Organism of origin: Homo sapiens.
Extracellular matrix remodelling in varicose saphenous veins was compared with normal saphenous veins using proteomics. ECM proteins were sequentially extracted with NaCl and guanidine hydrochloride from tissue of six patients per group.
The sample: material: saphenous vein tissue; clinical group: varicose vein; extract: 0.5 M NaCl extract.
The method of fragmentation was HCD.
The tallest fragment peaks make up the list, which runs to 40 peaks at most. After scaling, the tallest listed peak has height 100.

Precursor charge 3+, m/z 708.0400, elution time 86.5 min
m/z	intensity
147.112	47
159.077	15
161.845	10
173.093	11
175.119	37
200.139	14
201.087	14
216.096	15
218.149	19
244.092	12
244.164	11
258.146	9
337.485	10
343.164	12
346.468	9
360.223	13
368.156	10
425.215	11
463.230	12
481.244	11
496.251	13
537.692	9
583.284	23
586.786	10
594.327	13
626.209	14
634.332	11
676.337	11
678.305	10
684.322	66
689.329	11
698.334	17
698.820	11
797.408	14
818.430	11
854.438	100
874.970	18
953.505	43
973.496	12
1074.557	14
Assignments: {"175.119": "y1", "425.215": "y3", "496.251": "y4", "583.284": "y5", "797.408": "y7", "854.438": "y8", "953.505": "y9", "634.332": "y12^2", "818.430": "y15^2", "874.970": "y16^2", "159.077": "b2", "216.096": "internal-SQ"}
Peptide call: ASSQLN[Deamidated]RPNSLVGITSAYSR (less likely); ASSQLNRPNSLVGITSAYSR isolated at M+1 (less likely); ASSQLNRPN[Deamidated]SLVGITSAYSR (less likely)
Organism: Homo sapiens